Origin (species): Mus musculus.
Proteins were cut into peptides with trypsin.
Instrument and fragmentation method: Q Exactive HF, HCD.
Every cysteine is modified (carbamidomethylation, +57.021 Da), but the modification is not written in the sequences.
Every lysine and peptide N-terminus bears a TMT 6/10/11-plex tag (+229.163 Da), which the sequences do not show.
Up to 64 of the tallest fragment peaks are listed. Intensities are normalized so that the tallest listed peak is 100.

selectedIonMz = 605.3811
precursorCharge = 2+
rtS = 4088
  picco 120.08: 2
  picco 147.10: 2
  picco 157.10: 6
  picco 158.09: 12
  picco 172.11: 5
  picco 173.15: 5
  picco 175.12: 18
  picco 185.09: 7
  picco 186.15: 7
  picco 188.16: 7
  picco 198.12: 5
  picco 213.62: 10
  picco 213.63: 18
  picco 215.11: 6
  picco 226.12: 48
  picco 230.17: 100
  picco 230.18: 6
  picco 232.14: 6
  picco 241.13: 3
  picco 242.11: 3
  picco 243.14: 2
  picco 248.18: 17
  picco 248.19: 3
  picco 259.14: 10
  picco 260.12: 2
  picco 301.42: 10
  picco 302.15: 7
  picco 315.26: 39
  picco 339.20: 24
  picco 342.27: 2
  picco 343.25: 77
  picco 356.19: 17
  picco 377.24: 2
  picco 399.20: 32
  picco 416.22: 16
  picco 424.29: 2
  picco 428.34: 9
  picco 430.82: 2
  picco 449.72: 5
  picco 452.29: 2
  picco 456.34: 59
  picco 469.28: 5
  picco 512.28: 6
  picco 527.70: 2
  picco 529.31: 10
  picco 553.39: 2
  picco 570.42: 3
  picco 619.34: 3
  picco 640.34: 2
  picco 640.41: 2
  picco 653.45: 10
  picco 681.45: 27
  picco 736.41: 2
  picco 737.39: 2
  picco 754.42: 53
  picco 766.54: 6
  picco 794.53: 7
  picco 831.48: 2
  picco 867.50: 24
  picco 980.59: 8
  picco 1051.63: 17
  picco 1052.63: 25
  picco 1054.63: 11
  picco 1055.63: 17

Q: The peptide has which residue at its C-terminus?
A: It is arginine (R).

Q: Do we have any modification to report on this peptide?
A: No, none.

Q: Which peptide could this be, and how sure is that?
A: LLPQLPSGR
Chance of being right: 99%

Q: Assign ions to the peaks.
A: 175.12 y1; 232.14 y2; 416.22 y4; 529.31 y5; 754.42 y7; 867.50 y8; 343.25 b1; 456.34 b2; 553.39 b3; 681.45 b4; 794.53 b5; 158.09 y1-NH3; 215.11 y2-NH3; 302.15 y3-NH3; 399.20 y4-NH3; 512.28 y5-NH3; 640.34 y6-NH3; 736.41 y7-H2O; 737.39 y7-NH3; 315.26 a1; 428.34 a2; 653.45 a4; 766.54 a5; 157.10 internal-PS-CO; 185.09 internal-PS; 198.12 internal-PQ-CO; 226.12 internal-PQ; 242.11 internal-PSG; 339.20 internal-LPQ; 452.29 internal-LPQL; 230.17 whole tag

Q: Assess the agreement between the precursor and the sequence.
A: The calculated value is m/z 605.3795, and the resulting error is +2.7 ppm.

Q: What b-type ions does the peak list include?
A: b1, b2, b3, b4 and b5.

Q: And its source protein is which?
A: Centrosomal protein of 170 kDa protein B (Cep170b, Q80U49), residues 698 to 706.